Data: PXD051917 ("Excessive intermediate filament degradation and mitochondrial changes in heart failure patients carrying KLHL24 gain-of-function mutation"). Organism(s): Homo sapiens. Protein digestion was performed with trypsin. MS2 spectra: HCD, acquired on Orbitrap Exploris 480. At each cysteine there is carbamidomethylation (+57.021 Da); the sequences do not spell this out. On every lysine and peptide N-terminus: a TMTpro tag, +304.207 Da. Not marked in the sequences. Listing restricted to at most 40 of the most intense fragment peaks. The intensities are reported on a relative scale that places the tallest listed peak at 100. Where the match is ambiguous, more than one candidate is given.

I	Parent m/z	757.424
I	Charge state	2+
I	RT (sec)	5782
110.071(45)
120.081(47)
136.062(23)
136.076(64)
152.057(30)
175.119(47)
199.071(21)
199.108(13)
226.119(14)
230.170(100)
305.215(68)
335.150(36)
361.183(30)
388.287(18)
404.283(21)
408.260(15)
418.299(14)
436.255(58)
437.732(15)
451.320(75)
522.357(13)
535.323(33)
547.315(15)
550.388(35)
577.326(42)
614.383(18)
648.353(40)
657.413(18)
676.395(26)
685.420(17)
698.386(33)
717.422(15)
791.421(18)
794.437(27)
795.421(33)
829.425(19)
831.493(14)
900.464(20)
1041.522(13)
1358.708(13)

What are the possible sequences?
MVYMAYK [high]

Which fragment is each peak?
* 451.320 = y1
* 305.215 = intact tag
* 136.076 = imm(Y)
* 436.255 = b1
* 535.323 = b2
* 698.386 = b3
* 900.464 = b5
* 829.425 = b4
* 614.383 = y2
* 685.420 = y3
* 408.260 = a1

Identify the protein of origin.
Dihydropyrimidinase-related protein 3 (DPYSL3, Q14195), residues 165 to 171.

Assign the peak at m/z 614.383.
m/z 614.383 is assigned as y2, that is, the last 2 residues (YK), charge 1+.